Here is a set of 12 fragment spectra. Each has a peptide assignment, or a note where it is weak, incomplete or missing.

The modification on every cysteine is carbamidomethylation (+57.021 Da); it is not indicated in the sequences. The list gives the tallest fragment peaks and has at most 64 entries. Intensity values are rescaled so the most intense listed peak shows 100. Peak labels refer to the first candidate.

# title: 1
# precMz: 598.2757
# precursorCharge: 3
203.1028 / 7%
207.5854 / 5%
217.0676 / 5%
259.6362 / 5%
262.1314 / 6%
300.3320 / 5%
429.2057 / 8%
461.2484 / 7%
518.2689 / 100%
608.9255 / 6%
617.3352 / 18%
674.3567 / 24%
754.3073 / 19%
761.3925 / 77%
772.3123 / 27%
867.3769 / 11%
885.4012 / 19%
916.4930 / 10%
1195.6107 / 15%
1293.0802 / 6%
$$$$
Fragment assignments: 461.25: y4, 518.27: y5, 259.64: y5²⁺, 617.34: y6, 674.36: y7, 761.39: y8, 772.31: b7, 885.40: b8, 754.31: b7-H2O, 867.38: b8-H2O, 203.10: a2
Ranking:
  TETHSDTIM[Oxidation]SGVGSAQR	0.90
Chemical formula: C70H117N23O30S; Precursor mass error: -0.3 ppm; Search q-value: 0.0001

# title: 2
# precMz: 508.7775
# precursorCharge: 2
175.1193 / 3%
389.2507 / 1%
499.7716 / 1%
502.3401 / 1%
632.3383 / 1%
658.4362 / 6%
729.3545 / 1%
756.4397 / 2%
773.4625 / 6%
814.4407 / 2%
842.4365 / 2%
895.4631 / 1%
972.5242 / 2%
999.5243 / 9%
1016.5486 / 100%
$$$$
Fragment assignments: 175.12: y1, 389.25: y3, 502.34: y4, 658.44: y5, 773.46: y6, 729.35: b6, 842.44: b7, 756.44: y6-NH3, 814.44: a7, 499.77: p-H2O²⁺, 1016.55: p
Ranking:
  NEDRLTLR	0.99
Chemical formula: C41H73N15O15; Precursor mass error: -0.6 ppm; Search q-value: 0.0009; Protein match: Succinate dehydrogenase assembly factor 2, mitochondrial (LOC113508291, A0A7E5X3N2)

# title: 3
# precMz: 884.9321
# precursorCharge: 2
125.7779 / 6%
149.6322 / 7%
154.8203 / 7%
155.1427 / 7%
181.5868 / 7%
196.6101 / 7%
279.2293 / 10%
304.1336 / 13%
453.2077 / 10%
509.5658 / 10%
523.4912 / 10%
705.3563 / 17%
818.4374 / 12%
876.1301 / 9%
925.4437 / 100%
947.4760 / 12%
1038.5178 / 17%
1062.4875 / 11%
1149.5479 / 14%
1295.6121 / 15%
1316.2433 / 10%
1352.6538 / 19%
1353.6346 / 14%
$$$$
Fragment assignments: 453.21: y3, 925.44: y7, 1038.52: y8, 1295.61: y10, 1352.65: y11, 304.13: b3, 1149.55: y9-NH3
Ranking:
  VGM[Oxidation]IGEQIPFVEYDR	0.90
Chemical formula: C79H121N19O25S; Precursor mass error: -0.3 ppm; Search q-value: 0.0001; Protein match: Uncharacterized protein LOC113496989 (LOC113496989, A0A7E5VV68)

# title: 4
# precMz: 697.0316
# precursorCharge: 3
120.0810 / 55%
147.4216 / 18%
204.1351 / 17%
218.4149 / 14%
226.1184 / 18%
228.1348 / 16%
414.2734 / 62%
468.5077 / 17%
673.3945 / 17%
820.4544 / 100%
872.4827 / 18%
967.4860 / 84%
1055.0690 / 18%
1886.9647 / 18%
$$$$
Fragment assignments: 204.14: y2, 414.27: y4, 967.49: y8, 228.13: b2, 120.08: immonium F
Ranking:
  INVEDLPEIVFENYPIGK	0.60
  anything else	0.40

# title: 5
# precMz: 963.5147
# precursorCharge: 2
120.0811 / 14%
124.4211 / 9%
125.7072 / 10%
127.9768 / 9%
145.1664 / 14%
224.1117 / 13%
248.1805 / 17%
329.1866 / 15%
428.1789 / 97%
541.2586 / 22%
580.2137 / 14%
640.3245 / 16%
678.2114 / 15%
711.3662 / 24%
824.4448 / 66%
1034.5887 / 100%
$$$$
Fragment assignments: 640.32: b7, 824.44: b9, 1034.59: b11, 428.18: internal PSAGD, 541.26: internal PSAGDL, 120.08: immonium F
Ranking:
  LPDVTGGLAPLPSAGDLFSV	0.60
  anything else	0.40

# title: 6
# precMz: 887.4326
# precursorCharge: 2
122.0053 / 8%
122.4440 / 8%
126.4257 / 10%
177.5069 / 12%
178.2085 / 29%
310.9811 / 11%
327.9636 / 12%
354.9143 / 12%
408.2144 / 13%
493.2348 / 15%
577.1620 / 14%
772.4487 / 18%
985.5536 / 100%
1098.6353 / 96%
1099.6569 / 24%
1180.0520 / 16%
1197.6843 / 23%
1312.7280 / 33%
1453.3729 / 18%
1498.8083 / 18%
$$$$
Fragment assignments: 772.45: y6, 985.55: y8, 1098.64: y9, 1312.73: y11, 1498.81: y13, 577.16: b5
Ranking:
  DCGEDVLVNWAQVLR	0.90
Chemical formula: C76H120N22O25S; Precursor mass error: -0.5 ppm; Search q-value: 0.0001

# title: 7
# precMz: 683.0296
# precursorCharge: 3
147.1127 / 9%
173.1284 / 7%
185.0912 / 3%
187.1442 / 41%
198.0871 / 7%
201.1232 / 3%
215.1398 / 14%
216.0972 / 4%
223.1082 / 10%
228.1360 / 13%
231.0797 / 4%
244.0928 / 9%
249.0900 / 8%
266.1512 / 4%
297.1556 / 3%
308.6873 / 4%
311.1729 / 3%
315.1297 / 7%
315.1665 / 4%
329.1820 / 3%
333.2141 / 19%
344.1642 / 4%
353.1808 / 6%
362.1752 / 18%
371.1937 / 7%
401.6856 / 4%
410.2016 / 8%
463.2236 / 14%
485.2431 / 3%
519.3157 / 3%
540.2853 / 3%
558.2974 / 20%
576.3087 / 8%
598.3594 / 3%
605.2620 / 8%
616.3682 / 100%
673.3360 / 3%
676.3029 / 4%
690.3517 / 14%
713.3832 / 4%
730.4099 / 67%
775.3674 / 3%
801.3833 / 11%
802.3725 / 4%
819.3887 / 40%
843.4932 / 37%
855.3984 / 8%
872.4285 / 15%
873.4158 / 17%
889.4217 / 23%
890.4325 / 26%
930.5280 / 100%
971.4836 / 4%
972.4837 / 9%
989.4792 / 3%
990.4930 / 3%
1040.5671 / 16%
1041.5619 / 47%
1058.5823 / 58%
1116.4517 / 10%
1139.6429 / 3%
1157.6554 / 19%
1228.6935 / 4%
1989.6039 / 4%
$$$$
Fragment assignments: 147.11: y1, 333.21: y3, 519.32: y5, 616.37: y6, 308.69: y6²⁺, 730.41: y7, 843.49: y8, 930.53: y9, 1058.58: y10, 1157.66: y11, 1228.69: y12, 215.14: b2, 362.18: b3, 463.22: b4, 576.31: b5, 690.35: b6, 819.39: b7, 890.43: b8, 598.36: y6-H2O, 713.38: y7-NH3, 1040.57: y10-H2O, 1041.56: y10-NH3, 1139.64: y11-H2O, 344.16: b3-H2O, 558.30: b5-H2O, 801.38: b7-H2O, 802.37: b7-NH3, 872.43: b8-H2O, 971.48: b9-H2O, 187.14: a2, 173.13: internal SL-CO, 185.09: internal PS, 198.09: internal QS-H2O, 201.12: internal SL, 216.10: internal QS, 228.14: internal IN, 231.08: internal M[Oxidation]T-H2O, 244.09: internal NE, 249.09: internal M[Oxidation]T, 297.16: internal VQS-H2O, 311.17: internal TIN-H2O, 315.13: internal NEA, 315.17: internal VQS, 329.18: internal TIN, 371.19: internal PSVS
Ranking:
  TIM[Oxidation]TINEAVQSLNPSVSVK	0.99
Chemical formula: C87H151N23O31S; Precursor mass error: +0.1 ppm; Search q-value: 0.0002

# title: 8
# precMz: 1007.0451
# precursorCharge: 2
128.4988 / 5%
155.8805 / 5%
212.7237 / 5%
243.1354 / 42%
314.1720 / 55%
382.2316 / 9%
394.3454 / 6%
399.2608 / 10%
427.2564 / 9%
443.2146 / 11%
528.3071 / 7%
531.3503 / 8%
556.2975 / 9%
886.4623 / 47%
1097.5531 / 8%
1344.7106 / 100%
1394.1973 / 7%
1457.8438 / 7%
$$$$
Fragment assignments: 531.35: y5, 1344.71: y12, 243.14: b2, 314.17: b3, 427.26: b4, 556.30: b5, 399.26: a4, 528.31: a5, 443.21: internal EAIE
Ranking:
  LEAIELPEVLEMDGLLTK	0.90
Chemical formula: C90H153N19O30S; Precursor mass error: +0.2 ppm; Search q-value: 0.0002; Protein match: Unconventional myosin-Va isoform X1 (LOC113499869, A0A7E5W6V9)

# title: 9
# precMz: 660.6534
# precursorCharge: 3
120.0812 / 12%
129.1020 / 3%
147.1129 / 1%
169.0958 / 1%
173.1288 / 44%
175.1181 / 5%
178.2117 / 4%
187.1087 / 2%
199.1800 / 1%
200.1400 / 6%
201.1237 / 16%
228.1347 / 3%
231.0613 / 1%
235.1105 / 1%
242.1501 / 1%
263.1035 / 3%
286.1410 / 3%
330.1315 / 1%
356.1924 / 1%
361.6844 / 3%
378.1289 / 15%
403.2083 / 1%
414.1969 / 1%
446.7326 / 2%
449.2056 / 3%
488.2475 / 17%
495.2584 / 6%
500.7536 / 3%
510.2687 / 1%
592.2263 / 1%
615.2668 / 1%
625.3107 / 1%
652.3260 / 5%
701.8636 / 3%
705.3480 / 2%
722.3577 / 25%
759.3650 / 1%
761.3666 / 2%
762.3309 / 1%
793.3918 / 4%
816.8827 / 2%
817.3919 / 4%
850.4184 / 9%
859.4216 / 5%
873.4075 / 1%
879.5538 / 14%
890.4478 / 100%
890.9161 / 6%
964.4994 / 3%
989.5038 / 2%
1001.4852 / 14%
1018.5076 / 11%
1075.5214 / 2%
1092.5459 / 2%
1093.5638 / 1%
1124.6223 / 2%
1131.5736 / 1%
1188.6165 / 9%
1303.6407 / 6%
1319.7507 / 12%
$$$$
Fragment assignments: 175.12: y1, 488.25: y4, 625.31: y5, 722.36: y6, 361.68: y6²⁺, 793.39: y7, 890.45: y8, 1018.51: y9, 1131.57: y10, 1188.62: y11, 1303.64: y12, 652.33: y12²⁺, 701.86: y13²⁺, 759.37: y14²⁺, 816.88: y15²⁺, 201.12: b2, 873.41: y8-NH3, 1001.49: y9-NH3, 500.75: y9-H2O²⁺, 173.13: a2, 169.10: internal PA, 231.06: internal DD, 242.15: internal LQ, 263.10: internal FD, 286.14: internal DGL, 330.13: internal DDV, 378.13: internal FDD, 403.21: internal PAPH, 414.20: internal DGLQ, 120.08: immonium F
Ranking:
  TVFDDVDGLQPAPHPTDR	0.99
Chemical formula: C86H130N24O30; Precursor mass error: -0.0 ppm; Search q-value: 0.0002

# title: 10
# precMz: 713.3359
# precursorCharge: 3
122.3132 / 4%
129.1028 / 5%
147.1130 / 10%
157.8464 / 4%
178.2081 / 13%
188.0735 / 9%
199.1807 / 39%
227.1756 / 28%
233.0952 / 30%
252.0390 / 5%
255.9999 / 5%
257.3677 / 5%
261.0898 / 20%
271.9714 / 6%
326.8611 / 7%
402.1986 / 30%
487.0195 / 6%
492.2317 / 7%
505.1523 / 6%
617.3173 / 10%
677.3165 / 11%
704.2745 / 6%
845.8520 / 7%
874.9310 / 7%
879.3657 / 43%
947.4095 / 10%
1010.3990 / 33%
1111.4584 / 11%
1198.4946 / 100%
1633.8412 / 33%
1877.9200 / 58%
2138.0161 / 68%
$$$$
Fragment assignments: 147.11: y1, 1633.84: y15, 874.93: y16²⁺, 1877.92: y17, 261.09: b2, 505.15: b4, 704.27: b12²⁺, 129.10: y1-H2O, 845.85: b15-H2O²⁺, 233.10: a2
Ranking:
  MEEDGEDNRHGHITSLAVK	0.90
Chemical formula: C87H140N28O33S; Precursor mass error: +0.0 ppm; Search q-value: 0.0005

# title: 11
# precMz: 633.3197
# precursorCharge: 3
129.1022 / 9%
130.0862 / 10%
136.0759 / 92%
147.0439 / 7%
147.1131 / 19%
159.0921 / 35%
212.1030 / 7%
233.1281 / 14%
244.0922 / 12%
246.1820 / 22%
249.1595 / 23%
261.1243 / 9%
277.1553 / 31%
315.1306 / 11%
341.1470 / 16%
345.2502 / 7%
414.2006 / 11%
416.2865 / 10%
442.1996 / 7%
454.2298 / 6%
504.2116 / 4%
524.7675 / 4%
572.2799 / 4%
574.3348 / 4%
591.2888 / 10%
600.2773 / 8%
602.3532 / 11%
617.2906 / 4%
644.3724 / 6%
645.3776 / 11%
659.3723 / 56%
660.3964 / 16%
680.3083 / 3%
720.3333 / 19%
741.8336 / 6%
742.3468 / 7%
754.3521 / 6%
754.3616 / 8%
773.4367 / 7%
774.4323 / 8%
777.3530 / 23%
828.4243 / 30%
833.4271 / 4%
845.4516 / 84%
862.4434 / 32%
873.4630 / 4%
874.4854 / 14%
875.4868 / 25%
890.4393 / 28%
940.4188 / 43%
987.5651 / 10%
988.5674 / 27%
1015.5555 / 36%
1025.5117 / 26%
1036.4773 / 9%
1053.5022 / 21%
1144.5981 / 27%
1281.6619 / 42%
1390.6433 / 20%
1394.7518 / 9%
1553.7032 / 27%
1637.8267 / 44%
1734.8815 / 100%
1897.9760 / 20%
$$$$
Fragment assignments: 147.11: y1, 246.18: y2, 345.25: y3, 416.29: y4, 602.35: y6, 659.37: y7, 845.45: y8, 1015.56: y10, 1144.60: y11, 1281.66: y12, 1394.75: y13, 1637.83: y15, 1734.88: y16, 261.12: b2, 504.21: b4, 617.29: b5, 754.35: b6, 442.20: b7²⁺, 940.42: b8, 1053.50: b9, 741.83: b13²⁺, 1553.70: b14, 777.35: b14²⁺, 129.10: y1-H2O, 130.09: y1-NH3, 828.42: y8-NH3, 1036.48: b9-NH3, 233.13: a2, 1025.51: a9, 212.10: internal PN, 244.09: internal NE, 315.13: internal GGEA, 341.15: internal PNE, 454.23: internal PNEI, 591.29: internal PNEIH, 720.33: internal PNEIHE, 136.08: immonium Y, 159.09: immonium W
Ranking:
  YPNEIHEGIWGGEAVVK	0.99
Chemical formula: C87H128N22O26; Precursor mass error: +0.1 ppm; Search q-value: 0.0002; Protein match: 39S ribosomal protein L28, mitochondrial (LOC113508020, A0A7E5X0T5)

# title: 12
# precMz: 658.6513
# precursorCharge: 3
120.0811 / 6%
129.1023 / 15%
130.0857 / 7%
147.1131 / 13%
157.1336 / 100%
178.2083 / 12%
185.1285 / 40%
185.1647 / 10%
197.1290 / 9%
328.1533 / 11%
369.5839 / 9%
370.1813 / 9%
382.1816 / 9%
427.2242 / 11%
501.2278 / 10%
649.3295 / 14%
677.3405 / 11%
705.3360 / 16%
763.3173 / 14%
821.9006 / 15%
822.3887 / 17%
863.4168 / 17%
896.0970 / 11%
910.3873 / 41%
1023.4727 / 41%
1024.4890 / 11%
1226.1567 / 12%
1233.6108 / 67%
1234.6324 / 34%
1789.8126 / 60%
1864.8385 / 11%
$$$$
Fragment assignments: 147.11: y1, 763.32: y7, 910.39: y8, 1023.47: y9, 1233.61: y11, 821.90: y15²⁺, 1789.81: y16, 185.13: b2, 129.10: y1-H2O, 130.09: y1-NH3, 677.34: b7-CH4SO, 157.13: a2, 120.08: immonium F
Ranking:
  ALM[Oxidation]ASNHPIIFDNGDTNK	0.90
Chemical formula: C84H132N24O29S; Precursor mass error: +0.4 ppm; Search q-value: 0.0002; Protein match: Centrosome-associated zinc finger protein CP190 (LOC113503303, A0A7E5WJU0)

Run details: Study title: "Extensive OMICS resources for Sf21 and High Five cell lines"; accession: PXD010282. Species listed for the study: Spodoptera frugiperda and Trichoplusia ni. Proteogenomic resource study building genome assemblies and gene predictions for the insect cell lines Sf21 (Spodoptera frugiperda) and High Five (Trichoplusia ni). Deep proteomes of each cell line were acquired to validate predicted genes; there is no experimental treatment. Peptides were produced with trypsin as the protease. Note that fragments of known charge are reported as if singly charged.